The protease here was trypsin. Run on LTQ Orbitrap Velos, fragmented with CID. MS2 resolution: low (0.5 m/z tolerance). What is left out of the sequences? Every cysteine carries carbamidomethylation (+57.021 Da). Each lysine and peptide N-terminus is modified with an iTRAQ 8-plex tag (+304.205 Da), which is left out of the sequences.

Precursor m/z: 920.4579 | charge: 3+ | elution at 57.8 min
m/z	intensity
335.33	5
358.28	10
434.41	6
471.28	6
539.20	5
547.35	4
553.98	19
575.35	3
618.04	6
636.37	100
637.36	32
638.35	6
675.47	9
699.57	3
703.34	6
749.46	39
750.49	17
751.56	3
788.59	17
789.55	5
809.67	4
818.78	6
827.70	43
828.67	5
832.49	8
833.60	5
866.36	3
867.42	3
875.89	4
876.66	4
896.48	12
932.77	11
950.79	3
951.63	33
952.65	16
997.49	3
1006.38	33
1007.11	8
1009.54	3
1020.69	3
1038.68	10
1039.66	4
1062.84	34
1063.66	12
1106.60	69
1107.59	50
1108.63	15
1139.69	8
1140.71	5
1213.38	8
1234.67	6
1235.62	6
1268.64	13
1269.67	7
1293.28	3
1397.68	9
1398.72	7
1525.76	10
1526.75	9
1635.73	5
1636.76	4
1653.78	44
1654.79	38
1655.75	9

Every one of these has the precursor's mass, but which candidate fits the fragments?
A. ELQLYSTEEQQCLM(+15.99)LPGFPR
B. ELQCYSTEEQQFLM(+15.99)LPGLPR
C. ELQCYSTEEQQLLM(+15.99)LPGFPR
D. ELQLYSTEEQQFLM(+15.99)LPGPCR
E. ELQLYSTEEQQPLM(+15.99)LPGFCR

E

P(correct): 99%
Assignments: 335.33 y2 | 539.20 y4 | 636.37 y5 | 749.46 y6 | 896.48 y7 | 1009.54 y8 | 1106.60 y9 | 553.98 y9++ | 1234.67 y10 | 618.04 y10++ | 434.41 b1 | 547.35 b2 | 675.47 b3 | 788.59 b4 | 951.63 b5 | 1038.68 b6 | 1139.69 b7 | 1268.64 b8 | 1397.68 b9 | 1525.76 b10 | 1653.78 b11 | 827.70 b11++ | 932.77 b13++ | 1006.38 b14++ | 1062.84 b15++ | 1213.38 b18++ | 1293.28 b19++ | 1020.69 b6-H2O | 637.36 y5 13C | 750.49 y6 13C | 789.55 b4 13C | 952.65 b5 13C | 1039.66 b6 13C | 1107.59 y9 13C | 1140.71 b7 13C | 1235.62 y10 13C | 1269.67 b8 13C | 1398.72 b9 13C | 1526.75 b10 13C | 1654.79 b11 13C